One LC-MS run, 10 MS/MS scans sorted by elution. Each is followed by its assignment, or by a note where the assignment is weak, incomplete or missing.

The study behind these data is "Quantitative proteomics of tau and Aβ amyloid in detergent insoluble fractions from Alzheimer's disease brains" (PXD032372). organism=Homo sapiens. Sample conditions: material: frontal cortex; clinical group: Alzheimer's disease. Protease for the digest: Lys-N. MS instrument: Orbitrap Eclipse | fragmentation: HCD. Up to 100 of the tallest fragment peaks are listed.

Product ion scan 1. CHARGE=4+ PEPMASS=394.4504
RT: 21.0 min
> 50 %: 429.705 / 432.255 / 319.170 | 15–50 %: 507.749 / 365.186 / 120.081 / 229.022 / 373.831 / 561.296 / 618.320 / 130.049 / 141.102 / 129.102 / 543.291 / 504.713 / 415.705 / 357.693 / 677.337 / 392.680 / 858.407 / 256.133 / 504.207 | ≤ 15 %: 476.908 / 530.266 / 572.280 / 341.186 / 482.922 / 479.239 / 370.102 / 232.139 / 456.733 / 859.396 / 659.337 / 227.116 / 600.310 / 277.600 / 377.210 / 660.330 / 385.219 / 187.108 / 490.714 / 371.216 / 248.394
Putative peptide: KGGSRGE[Carbamidomethyl]EVGELSRG [50%]; alternatively KGGSRGEE[Carbamidomethyl]VGELSRG [10%]; alternatively [Carbamidomethyl]-KGGSRGEEVGELSRG [5%]
Peak assignments (best match): 232.139: y2, 319.170: y3, 365.186: b7²⁺, 429.705: b8²⁺, 432.255: y4, 479.239: b9²⁺, 507.749: b10²⁺, 561.296: y5, 600.310: y6-H2O, 618.320: y6, 858.407: b8

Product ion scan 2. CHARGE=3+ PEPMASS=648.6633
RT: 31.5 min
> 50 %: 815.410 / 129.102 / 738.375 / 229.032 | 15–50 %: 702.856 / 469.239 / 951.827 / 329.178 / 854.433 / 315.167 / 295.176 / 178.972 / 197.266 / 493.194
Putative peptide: KAEPPKAPEQEQAAPGPAAG [60%]
Peak assignments: 315.167: y4, 329.178: b3, 469.239: y6, 702.856: b13²⁺, 738.375: b14²⁺, 815.410: b16²⁺

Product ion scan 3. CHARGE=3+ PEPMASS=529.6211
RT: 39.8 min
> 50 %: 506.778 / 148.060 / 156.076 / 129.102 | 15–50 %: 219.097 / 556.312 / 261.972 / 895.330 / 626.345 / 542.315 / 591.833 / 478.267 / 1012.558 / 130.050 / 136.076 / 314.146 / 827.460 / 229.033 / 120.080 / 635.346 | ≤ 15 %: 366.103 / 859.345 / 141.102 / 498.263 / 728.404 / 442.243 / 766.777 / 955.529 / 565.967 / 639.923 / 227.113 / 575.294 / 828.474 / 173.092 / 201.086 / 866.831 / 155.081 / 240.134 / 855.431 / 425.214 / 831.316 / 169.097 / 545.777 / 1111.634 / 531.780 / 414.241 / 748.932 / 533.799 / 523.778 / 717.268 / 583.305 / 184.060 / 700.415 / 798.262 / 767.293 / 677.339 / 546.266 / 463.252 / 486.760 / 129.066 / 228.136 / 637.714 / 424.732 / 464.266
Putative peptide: KTRE[Carbamidomethyl]GVVQGVASVAE [60%]; alternatively K[Carbamidomethyl]TREGVVQGVASVAE [5%]
Peak assignments (best match): 130.050: y1-H2O, 148.060: y1, 201.086: y2-H2O, 219.097: y2, 228.136: int. VQ, 414.241: b7²⁺, 478.267: b8²⁺, 498.263: b9-NH3²⁺, 506.778: b9²⁺, 556.312: b10²⁺, 575.294: y6, 591.833: b11²⁺, 626.345: b12-H2O²⁺, 635.346: b12²⁺, 728.404: b6, 827.460: b7, 955.529: b8, 1012.558: b9

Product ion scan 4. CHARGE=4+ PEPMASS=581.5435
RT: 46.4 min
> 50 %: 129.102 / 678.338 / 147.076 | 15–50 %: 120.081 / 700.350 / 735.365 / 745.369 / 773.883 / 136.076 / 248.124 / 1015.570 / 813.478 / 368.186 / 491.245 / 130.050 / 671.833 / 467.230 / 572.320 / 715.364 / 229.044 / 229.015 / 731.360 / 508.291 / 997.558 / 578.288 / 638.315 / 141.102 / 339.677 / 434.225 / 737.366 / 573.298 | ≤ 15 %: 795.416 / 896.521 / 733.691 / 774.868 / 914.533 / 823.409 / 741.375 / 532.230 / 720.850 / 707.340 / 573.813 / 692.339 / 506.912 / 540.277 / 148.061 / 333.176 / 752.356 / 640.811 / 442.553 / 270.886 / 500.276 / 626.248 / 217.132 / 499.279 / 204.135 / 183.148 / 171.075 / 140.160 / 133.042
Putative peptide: KEALEQKDREDFVPFTGEK[Carbamidomethyl] [35%]
Peak assignments: 120.081: Imm-F, 204.135: y1, 333.176: y2, 368.186: y6²⁺, 491.245: y4, 638.315: y5, 671.833: b11²⁺, 707.340: b18³⁺, 735.365: y6, 745.369: b12²⁺

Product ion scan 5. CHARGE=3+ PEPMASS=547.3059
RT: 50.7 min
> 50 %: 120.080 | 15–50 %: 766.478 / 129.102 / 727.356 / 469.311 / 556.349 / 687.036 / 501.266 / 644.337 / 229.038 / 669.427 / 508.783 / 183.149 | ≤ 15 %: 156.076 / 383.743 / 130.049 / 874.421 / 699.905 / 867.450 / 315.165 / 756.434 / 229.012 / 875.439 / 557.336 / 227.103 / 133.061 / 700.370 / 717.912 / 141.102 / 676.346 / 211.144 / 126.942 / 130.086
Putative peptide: KE[Carbamidomethyl]SVPEFPLSPPKK [55%]; alternatively K[Carbamidomethyl]ESVPEFPLSPPKK [10%]; alternatively [Carbamidomethyl]-KESVPEFPLSPPKK [5%]
Peak assignments (best match): 120.080: Imm-F, 129.102: y1-H2O, 130.086: y1-NH3, 183.149: int. PL-CO, 211.144: int. PL, 227.103: int. PE, 315.165: b2, 383.743: y7²⁺, 469.311: y4, 501.266: b4, 669.427: y6, 727.356: b6, 766.478: y7, 874.421: b7

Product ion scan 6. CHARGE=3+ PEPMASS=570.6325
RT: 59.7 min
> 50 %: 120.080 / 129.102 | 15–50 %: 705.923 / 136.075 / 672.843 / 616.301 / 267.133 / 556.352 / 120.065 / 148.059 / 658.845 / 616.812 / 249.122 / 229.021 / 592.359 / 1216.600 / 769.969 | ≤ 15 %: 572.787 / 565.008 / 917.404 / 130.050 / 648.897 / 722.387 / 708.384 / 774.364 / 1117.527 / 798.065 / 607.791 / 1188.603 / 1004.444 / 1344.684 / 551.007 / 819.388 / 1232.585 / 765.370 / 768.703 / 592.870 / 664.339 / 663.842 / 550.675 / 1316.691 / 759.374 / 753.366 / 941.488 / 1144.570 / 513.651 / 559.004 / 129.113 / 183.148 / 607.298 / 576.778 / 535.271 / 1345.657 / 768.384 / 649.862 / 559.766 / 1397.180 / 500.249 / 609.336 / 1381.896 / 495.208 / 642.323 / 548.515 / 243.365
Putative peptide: KVFEGNRPTN[Deamidated]SIVFT [45%]; alternatively KVFEGN[Deamidated]RPTNSIVFT [40%]
Peak assignments (best match): 120.065: y1, 120.080: Imm-F, 129.113: Imm-R, 249.122: y2-H2O, 267.133: y2, 572.787: b10²⁺, 607.298: b11-H2O²⁺, 607.791: b11-NH3²⁺, 616.301: b11²⁺, 663.842: b12-H2O²⁺, 664.339: b12-NH3²⁺, 672.843: b12²⁺, 722.387: b13²⁺, 765.370: y7-NH3, 1144.570: b10, 1188.603: y11-H2O, 1316.691: a12, 1344.684: b12

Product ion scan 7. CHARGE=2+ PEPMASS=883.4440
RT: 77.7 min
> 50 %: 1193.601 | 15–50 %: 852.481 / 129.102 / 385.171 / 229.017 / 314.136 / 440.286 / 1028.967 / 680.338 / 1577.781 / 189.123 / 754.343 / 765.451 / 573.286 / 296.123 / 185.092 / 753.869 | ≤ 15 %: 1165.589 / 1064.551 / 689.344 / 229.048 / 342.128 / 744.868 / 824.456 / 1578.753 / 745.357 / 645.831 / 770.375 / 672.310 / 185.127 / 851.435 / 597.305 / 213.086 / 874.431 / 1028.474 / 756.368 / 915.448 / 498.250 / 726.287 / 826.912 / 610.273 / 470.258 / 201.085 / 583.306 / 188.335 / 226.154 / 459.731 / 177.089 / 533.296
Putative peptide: KPTLPDLSPDEPSEALG [99%]
Modified residues: none
Molecular formula: C77H124N18O29
Precursor mass error: -2.7 ppm
Order taken from the database: K1-P2, T3-L4, P5-L7, P9-D10, L16-G17
Peak assignments: 185.092: int. SP, 185.127: int. AL, 189.123: y2, 201.085: int. EA, 213.086: int. PD, 226.154: b2, 296.123: int. EPS-H2O, 314.136: int. EPS, 342.128: int. PDE, 385.171: int. PSEA, 440.286: b4, 573.286: y6, 597.305: b11²⁺, 645.831: b12²⁺, 680.338: b13-H2O²⁺, 689.344: b13²⁺, 744.868: b14-H2O²⁺, 745.357: b14-NH3²⁺, 753.869: b14²⁺, 765.451: b7, 852.481: b8, 874.431: parent-H2O²⁺, 1064.551: b10, 1193.601: b11

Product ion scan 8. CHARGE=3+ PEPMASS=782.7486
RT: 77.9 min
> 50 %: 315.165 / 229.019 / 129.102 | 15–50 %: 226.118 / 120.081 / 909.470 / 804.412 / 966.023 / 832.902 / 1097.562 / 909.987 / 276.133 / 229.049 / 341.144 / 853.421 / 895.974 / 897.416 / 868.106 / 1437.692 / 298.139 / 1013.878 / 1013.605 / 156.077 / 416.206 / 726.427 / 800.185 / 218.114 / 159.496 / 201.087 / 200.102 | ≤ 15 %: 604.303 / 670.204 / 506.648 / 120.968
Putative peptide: KNLRVN[Deamidated]AGDQPGADLGPLITPQA [70%]; alternatively KN[Deamidated]LRVNAGDQPGADLGPLITPQA [15%]
Peak assignments (best match): 200.102: y2-H2O, 201.087: y2-NH3, 218.114: y2, 226.118: b2-NH3, 298.139: y3-NH3, 315.165: y3, 341.144: int. DQP, 416.206: y4, 726.427: b6, 804.412: b16²⁺, 909.470: b18²⁺, 966.023: b19²⁺, 1097.562: b10, 1437.692: b14

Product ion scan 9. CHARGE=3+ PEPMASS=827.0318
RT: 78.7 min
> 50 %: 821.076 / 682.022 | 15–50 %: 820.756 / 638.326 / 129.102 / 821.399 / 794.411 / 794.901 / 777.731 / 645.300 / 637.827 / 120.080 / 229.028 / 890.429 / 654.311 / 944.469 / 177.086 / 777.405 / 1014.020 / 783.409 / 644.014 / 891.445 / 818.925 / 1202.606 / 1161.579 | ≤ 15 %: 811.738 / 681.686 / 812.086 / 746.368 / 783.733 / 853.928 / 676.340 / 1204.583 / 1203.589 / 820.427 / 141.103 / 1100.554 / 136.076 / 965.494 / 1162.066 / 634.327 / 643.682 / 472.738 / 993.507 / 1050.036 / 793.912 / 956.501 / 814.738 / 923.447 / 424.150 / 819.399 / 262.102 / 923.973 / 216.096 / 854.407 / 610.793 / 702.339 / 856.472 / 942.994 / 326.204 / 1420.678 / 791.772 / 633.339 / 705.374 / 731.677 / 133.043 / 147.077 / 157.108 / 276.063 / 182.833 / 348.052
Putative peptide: KIKSGEED[Carbamidomethyl]FESLASQFSDC[Carbamidomethyl]SSA [10%]; alternatively KIK[Carbamidomethyl]SGEEDFESLASQFSDC[Carbamidomethyl]SSA [10%]; alternatively KIKSGEE[Carbamidomethyl]DFESLASQFSDC[Carbamidomethyl]SSA [10%]; alternatively KIKSGE[Carbamidomethyl]EDFESLASQFSDC[Carbamidomethyl]SSA [10%]
Peak assignments (best match): 120.080: Imm-F, 133.043: Imm-C(cam), 177.086: y2, 424.150: y4, 472.738: b8²⁺, 610.793: b10²⁺, 645.300: b11-H2O²⁺, 654.311: b11²⁺, 702.339: b12-NH3²⁺, 746.368: b13²⁺, 944.469: b8

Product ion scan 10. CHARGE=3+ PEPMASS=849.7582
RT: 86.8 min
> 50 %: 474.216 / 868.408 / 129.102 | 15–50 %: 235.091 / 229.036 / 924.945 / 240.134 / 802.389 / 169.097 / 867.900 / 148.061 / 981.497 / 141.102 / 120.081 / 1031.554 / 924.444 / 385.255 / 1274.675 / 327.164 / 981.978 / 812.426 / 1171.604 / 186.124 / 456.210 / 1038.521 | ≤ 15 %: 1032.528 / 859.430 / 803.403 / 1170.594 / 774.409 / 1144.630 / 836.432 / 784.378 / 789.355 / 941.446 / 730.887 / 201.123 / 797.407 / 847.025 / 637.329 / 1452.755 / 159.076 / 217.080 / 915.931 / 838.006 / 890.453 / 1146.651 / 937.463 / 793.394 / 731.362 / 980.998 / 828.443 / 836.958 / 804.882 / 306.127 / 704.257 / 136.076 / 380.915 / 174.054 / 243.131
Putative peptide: [Carbamidomethyl]-KAKPYEGSILEADC[Carbamidomethyl]DILIPAASE [50%]; alternatively KAK[Carbamidomethyl]PYEGSILEADC[Carbamidomethyl]DILIPAASE [20%]; alternatively K[Carbamidomethyl]AKPYEGSILEADC[Carbamidomethyl]DILIPAASE [15%]
Peak assignments (best match): 120.081: b2-H2O²⁺, 136.076: Imm-Y, 148.061: y1, 186.124: b1, 217.080: y2-H2O, 235.091: y2, 240.134: b2-NH3, 306.127: y3, 327.164: int. PAAS, 385.255: b3, 456.210: y5-H2O, 474.216: y5, 774.409: b6, 867.900: b15²⁺, 915.931: b16-NH3²⁺, 924.444: b16²⁺, 924.945: b16²⁺ 13C, 980.998: b17²⁺, 1031.554: b9, 1144.630: b10